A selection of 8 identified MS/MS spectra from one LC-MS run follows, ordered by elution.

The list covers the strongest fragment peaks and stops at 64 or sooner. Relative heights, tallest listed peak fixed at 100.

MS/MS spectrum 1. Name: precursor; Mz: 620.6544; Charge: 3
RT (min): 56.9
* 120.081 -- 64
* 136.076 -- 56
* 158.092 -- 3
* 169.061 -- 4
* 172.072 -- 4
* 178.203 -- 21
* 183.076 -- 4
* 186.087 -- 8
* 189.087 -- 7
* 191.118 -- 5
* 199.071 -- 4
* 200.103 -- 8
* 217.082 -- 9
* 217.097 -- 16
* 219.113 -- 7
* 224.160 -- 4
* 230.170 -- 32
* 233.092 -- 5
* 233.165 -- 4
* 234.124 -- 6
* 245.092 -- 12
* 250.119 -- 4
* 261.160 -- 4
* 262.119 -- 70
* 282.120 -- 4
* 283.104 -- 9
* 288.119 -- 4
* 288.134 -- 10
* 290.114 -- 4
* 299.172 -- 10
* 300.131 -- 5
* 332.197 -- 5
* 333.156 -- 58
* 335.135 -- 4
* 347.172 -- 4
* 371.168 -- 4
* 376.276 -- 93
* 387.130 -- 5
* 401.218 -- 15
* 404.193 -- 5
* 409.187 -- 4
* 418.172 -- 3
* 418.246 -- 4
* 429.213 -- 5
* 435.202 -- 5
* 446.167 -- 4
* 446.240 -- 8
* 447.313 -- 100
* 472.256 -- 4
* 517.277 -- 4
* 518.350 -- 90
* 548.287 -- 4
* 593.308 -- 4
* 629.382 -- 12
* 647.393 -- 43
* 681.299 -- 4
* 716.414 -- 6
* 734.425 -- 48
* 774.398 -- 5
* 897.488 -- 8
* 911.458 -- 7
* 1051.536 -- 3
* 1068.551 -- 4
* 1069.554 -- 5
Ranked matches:
* FNALFAQGNYSEAAK(+229.16) - very strong, 99%
Modifications: a TMT 6/10/11-plex tag on K15; Chemical formula: C82[13C]4H127N20[15N]O25; Precursor error: -0.2 ppm
Ion assignments:
447.313 y2+
376.276 y1+
518.350 y3+
262.119 b2+
120.081 immonium F
333.156 b3+
136.076 immonium Y
734.425 y5+
647.393 y4+
230.170 cleaved tag
629.382 y4-H2O+
245.092 b2-NH3+
299.172 internal-NAL
217.082 internal-SE
897.488 y6+
200.103 internal-AQ
186.087 internal-NA
446.240 b4+
189.087 internal-SE-CO
219.113 internal-FA
716.414 y5-H2O+
234.124 a2+
429.213 b4-NH3+
332.197 internal-ALF
191.118 internal-FA-CO
1069.554 y8+ isotope
404.193 internal-FAQG
774.398 b7-H2O+
300.131 internal-QGN
593.308 b5+
418.246 a4+
1068.551 y8+
347.172 internal-FAQ
233.165 internal-LF-CO
261.160 internal-LF
172.072 internal-GN
335.135 internal-GNY
371.168 internal-AQGN
199.071 internal-SE-H2O
288.119 internal-SEA
224.160 y2++
158.092 internal-NA-CO
1051.536 y8-NH3+

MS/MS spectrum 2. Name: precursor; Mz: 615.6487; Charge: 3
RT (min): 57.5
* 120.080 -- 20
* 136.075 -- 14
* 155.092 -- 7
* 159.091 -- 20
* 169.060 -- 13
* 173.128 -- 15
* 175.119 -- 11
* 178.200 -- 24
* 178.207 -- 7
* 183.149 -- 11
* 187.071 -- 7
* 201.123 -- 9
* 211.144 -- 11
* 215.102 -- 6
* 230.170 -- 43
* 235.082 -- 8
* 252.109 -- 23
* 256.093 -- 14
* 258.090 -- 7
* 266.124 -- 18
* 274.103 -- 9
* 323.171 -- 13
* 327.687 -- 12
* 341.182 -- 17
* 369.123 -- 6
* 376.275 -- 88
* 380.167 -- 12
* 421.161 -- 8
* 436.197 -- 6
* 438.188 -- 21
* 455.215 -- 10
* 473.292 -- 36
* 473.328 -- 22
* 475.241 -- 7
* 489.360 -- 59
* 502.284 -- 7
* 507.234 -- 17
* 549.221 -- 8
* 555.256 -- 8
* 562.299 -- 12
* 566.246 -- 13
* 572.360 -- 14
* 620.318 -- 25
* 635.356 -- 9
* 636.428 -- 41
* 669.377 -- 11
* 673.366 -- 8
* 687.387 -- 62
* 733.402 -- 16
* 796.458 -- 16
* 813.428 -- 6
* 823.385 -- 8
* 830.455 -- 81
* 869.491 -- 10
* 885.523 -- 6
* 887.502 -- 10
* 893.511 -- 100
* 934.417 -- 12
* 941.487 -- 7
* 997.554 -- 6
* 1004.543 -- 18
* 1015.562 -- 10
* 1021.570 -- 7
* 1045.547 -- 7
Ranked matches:
* EGSIWNHQPC(+57.02)FLK(+229.16) - very strong, 99%
Modifications: carbamidomethylation on C10 and a TMT 6/10/11-plex tag on K13; Chemical formula: C81[13C]4H126N21[15N]O22S; Precursor error: +0.0 ppm
Ion assignments:
893.511 y5+
376.275 y1+
489.360 y2+
230.170 cleaved tag
636.428 y3+
438.188 internal-WNH
120.080 immonium F
159.091 immonium W
1004.543 y6-NH3+
796.458 y4+
256.093 b3-H2O+
169.060 b2-H2O+
566.246 internal-WNHQ
380.167 internal-NHQ
934.417 b8-H2O+
274.103 b3+
555.256 b5-H2O+
187.071 b2+
1021.570 y6+

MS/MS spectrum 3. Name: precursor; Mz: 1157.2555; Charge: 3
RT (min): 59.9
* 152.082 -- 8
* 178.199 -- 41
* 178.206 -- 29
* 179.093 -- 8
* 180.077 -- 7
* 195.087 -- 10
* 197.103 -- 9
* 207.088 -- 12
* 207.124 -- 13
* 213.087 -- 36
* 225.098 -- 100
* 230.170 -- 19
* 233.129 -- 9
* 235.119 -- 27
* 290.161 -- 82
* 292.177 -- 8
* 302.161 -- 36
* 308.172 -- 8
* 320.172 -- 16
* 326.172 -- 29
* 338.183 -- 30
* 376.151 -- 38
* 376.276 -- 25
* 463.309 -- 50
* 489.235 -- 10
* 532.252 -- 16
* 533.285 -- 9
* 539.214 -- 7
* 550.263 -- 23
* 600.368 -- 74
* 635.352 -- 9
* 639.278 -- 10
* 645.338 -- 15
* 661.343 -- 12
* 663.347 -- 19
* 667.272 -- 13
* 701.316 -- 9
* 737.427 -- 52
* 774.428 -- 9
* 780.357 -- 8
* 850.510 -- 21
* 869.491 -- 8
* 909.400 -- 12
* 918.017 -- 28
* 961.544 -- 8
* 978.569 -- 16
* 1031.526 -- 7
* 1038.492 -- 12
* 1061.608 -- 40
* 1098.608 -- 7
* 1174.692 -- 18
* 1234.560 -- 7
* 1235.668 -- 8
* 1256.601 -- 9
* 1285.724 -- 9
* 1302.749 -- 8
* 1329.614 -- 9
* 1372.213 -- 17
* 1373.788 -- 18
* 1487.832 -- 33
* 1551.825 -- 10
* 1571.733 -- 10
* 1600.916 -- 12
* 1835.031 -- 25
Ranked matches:
* HSLPDLPYDYGALEPHINAQIM(+15.99)QLHHSK(+229.16) - very strong, 98%
Modifications: oxidation on M22 and a TMT 6/10/11-plex tag on K28; Chemical formula: C153[13C]4H238N41[15N]O45S; Precursor error: -0.1 ppm
Ion assignments:
225.098 b2+
600.368 y3+
737.427 y4+
463.309 y2+
1061.608 y7-CH4SO+
376.151 internal-PYD
213.087 internal-PD
1487.832 y11-CH4SO+
338.183 b3+
326.172 internal-LPD
235.119 internal-PH
1835.031 y14-CH4SO+
376.276 y1+
550.263 b5+
850.510 y5+
230.170 cleaved tag
663.347 b6+
1373.788 y10-CH4SO+
1174.692 y8-CH4SO+
320.172 b3-H2O+
978.569 y6+
532.252 b5-H2O+
645.338 b6-H2O+
667.272 internal-PYDYGA
207.124 internal-PH-CO
207.088 b2-H2O+
661.343 internal-PHINAQ
1600.916 y12-CH4SO+
1038.492 b9+
1571.733 b14+
489.235 internal-DLPY
1551.825 y11+
197.103 a2+
635.352 a6+
701.316 internal-PDLPYD
1329.614 b12+
533.285 internal-PHINA
292.177 y3-NH3++
1302.749 y9-CH4SO+
961.544 y6-NH3+
539.214 internal-PYDY

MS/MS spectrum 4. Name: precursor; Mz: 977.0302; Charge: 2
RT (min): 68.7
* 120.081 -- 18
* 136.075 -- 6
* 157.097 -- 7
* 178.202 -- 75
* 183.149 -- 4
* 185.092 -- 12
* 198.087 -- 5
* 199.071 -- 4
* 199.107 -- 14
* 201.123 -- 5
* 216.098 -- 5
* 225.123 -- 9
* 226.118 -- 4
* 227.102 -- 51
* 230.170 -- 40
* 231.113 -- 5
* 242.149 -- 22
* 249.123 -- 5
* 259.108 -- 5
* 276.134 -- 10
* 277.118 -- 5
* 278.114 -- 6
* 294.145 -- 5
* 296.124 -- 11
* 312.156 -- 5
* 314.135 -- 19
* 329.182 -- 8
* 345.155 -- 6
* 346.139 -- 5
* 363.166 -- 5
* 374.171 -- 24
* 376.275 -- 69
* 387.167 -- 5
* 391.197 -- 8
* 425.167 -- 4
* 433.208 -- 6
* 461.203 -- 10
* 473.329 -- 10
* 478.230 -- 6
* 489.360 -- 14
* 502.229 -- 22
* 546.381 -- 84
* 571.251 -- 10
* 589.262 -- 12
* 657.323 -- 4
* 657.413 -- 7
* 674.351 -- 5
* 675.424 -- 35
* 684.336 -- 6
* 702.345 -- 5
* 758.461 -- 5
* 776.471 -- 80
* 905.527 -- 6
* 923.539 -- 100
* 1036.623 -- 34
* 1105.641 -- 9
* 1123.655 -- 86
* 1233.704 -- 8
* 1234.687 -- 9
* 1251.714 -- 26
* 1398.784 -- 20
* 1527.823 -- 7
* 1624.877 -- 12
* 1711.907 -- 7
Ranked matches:
* LQSPEFQSLFTEGLK(+229.16) - very strong, 99%
Modifications: a TMT 6/10/11-plex tag on K15; Chemical formula: C87[13C]4H142N19[15N]O27; Precursor error: +0.0 ppm
Ion assignments:
923.539 y6+
1123.655 y8+
546.381 y3+
776.471 y5+
376.275 y1+
227.102 internal-PE
230.170 cleaved tag
675.424 y4+
1036.623 y7+
1251.714 y9+
374.171 internal-PEF
502.229 internal-PEFQ
242.149 b2+
1398.784 y10+
314.135 internal-SPE
120.081 immonium F
199.107 internal-PE-CO
489.360 y2+
589.262 internal-PEFQS
1624.877 y12+
185.092 internal-SP
296.124 internal-SPE-H2O
276.134 internal-FQ
461.203 internal-SPEF
1234.687 y9-NH3+
1105.641 y8-H2O+
225.123 b2-NH3+
1233.704 y9-H2O+
329.182 b3+
657.413 y4-H2O+
1527.823 y11+
1711.907 y13+
157.097 internal-SP-CO
905.527 y6-H2O+
684.336 b6-H2O+
345.155 internal-FQS-H2O
216.098 internal-QS
249.123 internal-FT
702.345 b6+
312.156 b3-NH3+
198.087 internal-QS-H2O
231.113 internal-FT-H2O
277.118 internal-EF
758.461 y5-H2O+
363.166 internal-FQS
674.351 a6+
201.123 internal-SL
259.108 internal-EF-H2O

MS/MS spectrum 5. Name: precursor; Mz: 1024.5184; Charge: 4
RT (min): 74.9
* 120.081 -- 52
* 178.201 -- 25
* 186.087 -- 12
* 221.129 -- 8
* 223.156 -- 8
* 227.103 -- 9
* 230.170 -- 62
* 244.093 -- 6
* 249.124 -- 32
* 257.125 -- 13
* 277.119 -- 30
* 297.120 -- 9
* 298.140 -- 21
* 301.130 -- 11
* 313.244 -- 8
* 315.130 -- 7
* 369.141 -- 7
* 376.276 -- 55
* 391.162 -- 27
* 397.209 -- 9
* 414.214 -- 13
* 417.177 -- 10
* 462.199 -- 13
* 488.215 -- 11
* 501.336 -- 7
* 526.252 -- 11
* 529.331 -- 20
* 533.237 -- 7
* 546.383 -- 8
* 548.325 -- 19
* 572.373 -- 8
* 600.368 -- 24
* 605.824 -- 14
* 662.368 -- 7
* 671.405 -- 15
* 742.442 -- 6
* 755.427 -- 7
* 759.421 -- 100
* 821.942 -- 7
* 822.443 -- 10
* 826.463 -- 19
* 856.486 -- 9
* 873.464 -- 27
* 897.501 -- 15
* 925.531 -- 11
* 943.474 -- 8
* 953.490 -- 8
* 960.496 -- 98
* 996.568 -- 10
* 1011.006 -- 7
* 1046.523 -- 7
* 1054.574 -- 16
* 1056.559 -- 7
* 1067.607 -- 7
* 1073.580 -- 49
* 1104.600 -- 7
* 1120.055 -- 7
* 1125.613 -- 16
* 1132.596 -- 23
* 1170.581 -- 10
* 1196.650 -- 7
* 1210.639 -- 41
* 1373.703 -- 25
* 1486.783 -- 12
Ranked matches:
* FENAAAGNK(+229.16)PEAVEVTFADFDGVLYHISNPNGDK(+229.16) - strong, 90%
Modifications: a TMT 6/10/11-plex tag on K9 and a TMT 6/10/11-plex tag on K34; Chemical formula: C178[13C]8H278N44[15N]2O58; Precursor error: +0.4 ppm
Ion assignments:
759.421 y5+
960.496 y7+
230.170 cleaved tag
376.276 y1+
120.081 immonium F
1073.580 y8+
1210.639 y9+
249.124 a2+
277.119 b2+
391.162 b3+
873.464 y6+
1373.703 y10+
600.368 internal-AGNK(+229.16)
1132.596 b9+
298.140 internal-PEA
529.331 internal-GNK(+229.16)
548.325 y3+
605.824 y9++
462.199 b4+
257.125 internal-NAA
414.214 internal-LYH
1486.783 y11+
186.087 internal-NA
526.252 internal-PEAVE
301.130 internal-YH
822.443 y13++ isotope
227.103 internal-PE
397.209 internal-PEAV
297.120 internal-ENA-H2O
943.474 y7-NH3+
533.237 b5+
1056.559 y8-NH3+
662.368 y4+
821.942 y13++
1104.600 a9+
315.130 internal-ENA
244.093 internal-EN

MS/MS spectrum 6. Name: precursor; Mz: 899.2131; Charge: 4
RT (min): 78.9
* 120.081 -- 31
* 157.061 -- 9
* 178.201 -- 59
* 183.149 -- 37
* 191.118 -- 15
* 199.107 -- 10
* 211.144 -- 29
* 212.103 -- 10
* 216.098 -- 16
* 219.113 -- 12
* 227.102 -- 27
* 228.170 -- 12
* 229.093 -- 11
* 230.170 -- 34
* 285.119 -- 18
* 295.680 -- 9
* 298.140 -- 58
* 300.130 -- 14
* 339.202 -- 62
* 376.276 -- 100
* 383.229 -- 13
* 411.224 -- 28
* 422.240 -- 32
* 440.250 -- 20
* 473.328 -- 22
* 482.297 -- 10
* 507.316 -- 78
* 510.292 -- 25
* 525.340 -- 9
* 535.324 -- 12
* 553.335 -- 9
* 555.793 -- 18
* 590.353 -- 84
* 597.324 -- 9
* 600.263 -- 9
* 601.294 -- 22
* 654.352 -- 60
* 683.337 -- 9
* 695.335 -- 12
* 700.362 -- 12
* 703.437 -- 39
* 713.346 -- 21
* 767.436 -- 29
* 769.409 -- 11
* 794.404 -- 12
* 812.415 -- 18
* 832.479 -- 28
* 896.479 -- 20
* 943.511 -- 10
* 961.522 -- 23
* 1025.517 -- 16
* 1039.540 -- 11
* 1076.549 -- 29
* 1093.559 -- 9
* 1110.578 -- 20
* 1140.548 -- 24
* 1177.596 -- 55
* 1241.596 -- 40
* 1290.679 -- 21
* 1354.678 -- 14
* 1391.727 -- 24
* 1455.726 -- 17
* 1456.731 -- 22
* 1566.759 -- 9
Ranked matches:
* SSQPEALVSLTNNAVAFAPLQTLTDEEIM(+15.99)MK(+229.16) - strong, 90%
Modifications: oxidation on M29 and a TMT 6/10/11-plex tag on K31; Chemical formula: C153[13C]4H258N37[15N]O53S2; Precursor error: +0.7 ppm
Ion assignments:
376.276 y1+
590.353 y3-CH4SO+
507.316 y2+
339.202 internal-PLQ
654.352 y3+
298.140 internal-PEA
1177.596 y8-CH4SO+
1241.596 y8+
703.437 y4-CH4SO+
230.170 cleaved tag
120.081 immonium F
767.436 y4+
1076.549 y7-CH4SO+
411.224 internal-PEAL
832.479 y5-CH4SO+
510.292 internal-PEALV
1391.727 y10-CH4SO+
1140.548 y7+
961.522 y6-CH4SO+
1456.731 y10+ isotope
1290.679 y9-CH4SO+
713.346 b7+
896.479 y5+
440.250 internal-PLQT
285.119 b3-H2O+
812.415 b8+
1455.726 y10+
1025.517 y6+
1354.678 y9+
300.130 internal-NNA
794.404 b8-H2O+
695.335 b7-H2O+
1566.759 y11-NH3+
597.324 internal-PEALVS
157.061 b2-H2O+
553.335 internal-PLQTL
600.263 b6+

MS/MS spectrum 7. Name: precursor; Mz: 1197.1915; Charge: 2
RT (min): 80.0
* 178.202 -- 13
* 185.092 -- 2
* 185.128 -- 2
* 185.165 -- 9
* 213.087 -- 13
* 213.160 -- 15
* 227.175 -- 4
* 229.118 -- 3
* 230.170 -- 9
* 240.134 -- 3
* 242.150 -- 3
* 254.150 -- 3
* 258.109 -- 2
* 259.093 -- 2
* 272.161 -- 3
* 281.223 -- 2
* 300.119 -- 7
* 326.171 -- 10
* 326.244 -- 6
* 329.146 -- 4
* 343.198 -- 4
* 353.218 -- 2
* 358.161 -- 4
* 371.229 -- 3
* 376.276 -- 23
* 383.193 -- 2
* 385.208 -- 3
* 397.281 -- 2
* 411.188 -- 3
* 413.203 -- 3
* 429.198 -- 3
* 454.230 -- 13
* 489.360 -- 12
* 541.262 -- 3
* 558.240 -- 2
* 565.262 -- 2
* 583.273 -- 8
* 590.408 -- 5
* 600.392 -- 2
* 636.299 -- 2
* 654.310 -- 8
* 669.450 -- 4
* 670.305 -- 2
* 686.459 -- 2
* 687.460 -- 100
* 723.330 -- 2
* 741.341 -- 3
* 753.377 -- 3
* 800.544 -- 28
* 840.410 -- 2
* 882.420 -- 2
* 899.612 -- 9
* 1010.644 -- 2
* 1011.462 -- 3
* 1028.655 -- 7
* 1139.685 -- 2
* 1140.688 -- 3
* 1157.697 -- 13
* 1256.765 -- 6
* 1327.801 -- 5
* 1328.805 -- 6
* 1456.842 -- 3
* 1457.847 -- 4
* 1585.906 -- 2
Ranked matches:
* VLLASPDLQEAVEEVLPTLK(+229.16) - very strong, 99%
Modifications: a TMT 6/10/11-plex tag on K20; Chemical formula: C106[13C]4H186N23[15N]O34; Precursor error: +0.7 ppm
Ion assignments:
687.460 y4+
800.544 y5+
376.276 y1+
213.160 b2+
213.087 internal-PD
1157.697 y8+
454.230 internal-PDLQ
489.360 y2+
326.171 internal-PDL
899.612 y6+
185.165 a2+
230.170 cleaved tag
654.310 internal-PDLQEA
583.273 internal-PDLQE
1028.655 y7+
300.119 internal-SPD
326.244 b3+
1328.805 y10+ isotope
1256.765 y9+
1327.801 y10+
590.408 y3+
669.450 y4-H2O+
1457.847 y11+ isotope
227.175 internal-LL
358.161 internal-VEE
329.146 internal-QEA
229.118 internal-DL
254.150 internal-LAS-H2O
429.198 internal-EAVE
1456.842 y11+
242.150 internal-LQ
413.203 internal-SPDL
272.161 internal-LAS
1140.688 y8-H2O+ isotope
185.092 internal-SP
259.093 internal-EE
185.128 internal-LA
1139.685 y8-H2O+
258.109 internal-QE
397.281 b4+
1010.644 y7-H2O+

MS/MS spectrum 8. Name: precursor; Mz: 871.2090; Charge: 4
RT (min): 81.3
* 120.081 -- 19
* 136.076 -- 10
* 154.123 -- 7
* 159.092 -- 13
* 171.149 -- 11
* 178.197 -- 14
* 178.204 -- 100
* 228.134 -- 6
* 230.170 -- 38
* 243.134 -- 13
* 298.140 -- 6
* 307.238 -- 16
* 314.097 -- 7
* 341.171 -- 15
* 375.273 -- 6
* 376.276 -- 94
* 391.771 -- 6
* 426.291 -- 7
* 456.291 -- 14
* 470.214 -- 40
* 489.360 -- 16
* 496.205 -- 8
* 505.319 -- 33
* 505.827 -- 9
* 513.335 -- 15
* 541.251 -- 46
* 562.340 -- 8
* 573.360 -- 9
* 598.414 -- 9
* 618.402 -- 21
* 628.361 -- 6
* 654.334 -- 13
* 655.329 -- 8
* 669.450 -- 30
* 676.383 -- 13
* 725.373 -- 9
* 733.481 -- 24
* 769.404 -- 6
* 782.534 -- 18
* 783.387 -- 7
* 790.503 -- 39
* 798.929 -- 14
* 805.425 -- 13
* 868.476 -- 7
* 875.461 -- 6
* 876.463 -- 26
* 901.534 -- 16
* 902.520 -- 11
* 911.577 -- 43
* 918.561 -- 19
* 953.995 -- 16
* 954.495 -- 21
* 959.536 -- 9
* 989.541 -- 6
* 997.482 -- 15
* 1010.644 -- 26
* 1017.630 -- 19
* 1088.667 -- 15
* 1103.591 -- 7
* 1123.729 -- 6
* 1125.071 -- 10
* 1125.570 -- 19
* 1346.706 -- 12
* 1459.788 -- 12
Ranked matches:
* (+229.16)-PVFVTEITDDLHFYVQDVETGTQLEK(+229.16) - strong, 90%
Modifications: a TMT 6/10/11-plex tag on the N-terminus and a TMT 6/10/11-plex tag on K26; Chemical formula: C153[13C]8H247N33[15N]2O50; Precursor error: -0.0 ppm
Ion assignments:
376.276 y1+
230.170 cleaved tag
505.319 y2+
954.495 b14++ isotope
618.402 y3+
120.081 immonium F
1125.570 b17++ isotope
953.995 b14++
798.929 b12++
1346.706 b10+
1459.788 b11+
902.520 b6+
136.076 immonium Y
1125.071 b17++
573.360 b3+
426.291 b2+

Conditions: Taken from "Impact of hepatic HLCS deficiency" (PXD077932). Organism of origin: Mus musculus. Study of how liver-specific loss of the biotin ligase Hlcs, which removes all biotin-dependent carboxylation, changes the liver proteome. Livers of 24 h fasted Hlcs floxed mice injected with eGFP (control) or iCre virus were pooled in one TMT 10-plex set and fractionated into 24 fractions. Sample details: run type: fraction series; material: liver; genotype: Hlcs floxed; time: 24 h fasted; tmt mix: eGFP-injected control and iCre-injected Hlcs liver knockout; fraction: 3. The proteins were cleaved with trypsin. Instrument: Orbitrap Fusion Lumos (fragmentation by HCD).